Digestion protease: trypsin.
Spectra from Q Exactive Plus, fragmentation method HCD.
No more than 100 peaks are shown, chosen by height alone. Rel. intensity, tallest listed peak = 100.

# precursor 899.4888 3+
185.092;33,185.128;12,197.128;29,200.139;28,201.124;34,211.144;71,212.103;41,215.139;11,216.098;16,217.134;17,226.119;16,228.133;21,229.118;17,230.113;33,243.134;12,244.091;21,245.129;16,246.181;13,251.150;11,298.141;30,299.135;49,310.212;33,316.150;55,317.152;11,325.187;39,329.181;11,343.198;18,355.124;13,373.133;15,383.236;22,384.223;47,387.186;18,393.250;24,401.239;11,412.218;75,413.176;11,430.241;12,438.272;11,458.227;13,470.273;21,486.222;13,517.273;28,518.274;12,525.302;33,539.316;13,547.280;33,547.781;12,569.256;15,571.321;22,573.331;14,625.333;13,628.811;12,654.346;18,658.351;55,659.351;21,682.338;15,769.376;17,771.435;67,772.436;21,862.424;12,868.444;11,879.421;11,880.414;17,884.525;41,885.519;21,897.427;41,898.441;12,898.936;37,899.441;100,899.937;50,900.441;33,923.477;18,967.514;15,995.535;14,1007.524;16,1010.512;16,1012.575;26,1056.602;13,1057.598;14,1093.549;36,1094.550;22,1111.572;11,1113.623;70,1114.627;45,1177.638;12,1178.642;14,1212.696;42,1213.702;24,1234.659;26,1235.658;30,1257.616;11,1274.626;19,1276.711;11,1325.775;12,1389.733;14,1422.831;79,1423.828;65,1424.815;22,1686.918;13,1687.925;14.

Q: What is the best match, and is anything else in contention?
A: SPNIIEDQITYPIVTQLLSTSHVK
P(correct): 90%
Alternative assignments: PSNIIEDQITYPIVTQLLSTSHVK (prob. 10%)
The peaks leave doubt about the order of one residue pair.

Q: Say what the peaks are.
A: b2 (185.092), IT-H2O internal (197.128), NI-CO internal (200.139), VT internal (201.124), PI internal (211.144), PN internal (212.103), IT internal (215.139), DQ-CO internal (216.098), NI internal (228.133), TQ internal (230.113), IE internal (243.134), DQ internal (244.091), y2 (246.181), b3 (299.135), PIV internal (310.212), PNI internal (325.187), VTQ internal (329.181), QIT internal (343.198), EDQ-H2O internal (355.124), EDQ internal (373.133), y3 (383.236), a4 (384.223), b4 (412.218), STSH internal (413.176), PNII internal (438.272), DQIT internal (458.227), y4 (470.273), IEDQ internal (486.222), b5 (525.302), PIVTQ internal (539.316), y5 (571.321), b6 (654.346), y6 (658.351), y6 M+1 (659.351), PNIIED internal (682.338), b7 (769.376), y7 (771.435), y7 M+1 (772.436), b8-H2O (879.421), b8-NH3 (880.414), y8 (884.525), b8 (897.427), b9 (1010.512), y9 (1012.575), b10-H2O (1093.549), b10-H2O M+1 (1094.550), b10 (1111.572), y10 (1113.623), y10 M+1 (1114.627), y11 (1212.696), y11 M+1 (1213.702), b11 (1274.626), y12 (1325.775), y13 (1422.831), y13 M+1 (1423.828)

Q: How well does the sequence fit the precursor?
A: m/z calculated: 899.4884. Resulting error: +0.5 ppm.